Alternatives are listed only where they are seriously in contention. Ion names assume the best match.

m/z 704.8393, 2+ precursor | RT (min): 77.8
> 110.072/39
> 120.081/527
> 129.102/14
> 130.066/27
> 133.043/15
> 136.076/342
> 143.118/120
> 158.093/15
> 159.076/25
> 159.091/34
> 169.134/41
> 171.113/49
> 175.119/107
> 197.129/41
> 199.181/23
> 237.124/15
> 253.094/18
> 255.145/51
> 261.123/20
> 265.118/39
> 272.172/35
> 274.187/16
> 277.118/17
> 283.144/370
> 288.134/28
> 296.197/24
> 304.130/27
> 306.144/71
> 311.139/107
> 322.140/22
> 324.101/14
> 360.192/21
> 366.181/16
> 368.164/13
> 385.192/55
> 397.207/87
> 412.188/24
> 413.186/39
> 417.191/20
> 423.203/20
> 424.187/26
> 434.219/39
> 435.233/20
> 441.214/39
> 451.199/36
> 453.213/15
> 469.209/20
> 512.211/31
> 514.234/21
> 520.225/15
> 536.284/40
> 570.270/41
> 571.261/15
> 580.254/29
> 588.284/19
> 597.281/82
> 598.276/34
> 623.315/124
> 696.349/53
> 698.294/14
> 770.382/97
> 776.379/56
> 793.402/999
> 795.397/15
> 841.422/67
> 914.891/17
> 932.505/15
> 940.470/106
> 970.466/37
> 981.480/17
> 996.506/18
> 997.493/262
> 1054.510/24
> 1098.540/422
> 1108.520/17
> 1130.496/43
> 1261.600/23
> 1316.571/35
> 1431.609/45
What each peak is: 793.40 (y6+), 120.08 (imm(F)), 1098.54 (y9+), 283.14 (a2+), 136.08 (imm(Y)), 997.49 (y8+), 311.14 (b2+), 175.12 (y1+), 940.47 (y7+), 397.21 (y6++), 597.28 (y4+), 306.14 (internal TGF), 776.38 (y6-NH3+), 696.35 (y5+), 197.13 (internal PV), 169.13 (internal PV-CO), 434.22 (y3+), 441.21 (a4+), 265.12 (internal YT), 451.20 (b4-H2O+), 580.25 (y4-NH3+), 288.13 (internal TGF-H2O), 304.13 (internal YTG-H2O), 159.08 (internal TG), 412.19 (b3+), 1261.60 (y10+), 322.14 (internal YTG), 360.19 (internal PVY), 417.19 (y3-NH3+), 469.21 (b4+), 274.19 (y2+), 520.23 (internal PVYC[+57.0215]), 158.09 (y1-NH3+), 237.12 (internal YT-CO), 133.04 (imm(C(cam))), 324.10 (internal YC[+57.0215])
Proposed peptide: FYTGFPVYC[+57.0215]VR
Confidence in the match: 99%
Mods: carbamidomethylation on C9 | Theoretical neutral mass: 1407.6645 Da | Error: -0.4 ppm | Matched intensity: 74% | Source protein: Oxoglutarate/malate translocator (ACI36, A0A3Q7E7D4) | Precursor neutral mass: 1407.664 Da | Order taken from the database: none
Probable second peptide in the scan: GLIGTTHDWC[+57.0215]EAFSTYPR (3+), giving 171.11 (b2+), 272.17 (y2+), 435.23 (y3+), 536.28 (y4+), 623.32 (y5+), 770.38 (y6+), 795.40 (b8+), 841.42 (y7+), 970.47 (y8+), 981.48 (b9+), 1130.50 (y9+), 1316.57 (y10+)

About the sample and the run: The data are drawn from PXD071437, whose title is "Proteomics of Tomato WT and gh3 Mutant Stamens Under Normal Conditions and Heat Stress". The analysed material came from Solanum lycopersicum. Sample conditions: strain: Micro-Tom; material: stamens from 10 mm floral buds. The digest was prepared with trypsin. For these measurements the instrument was Q Exactive.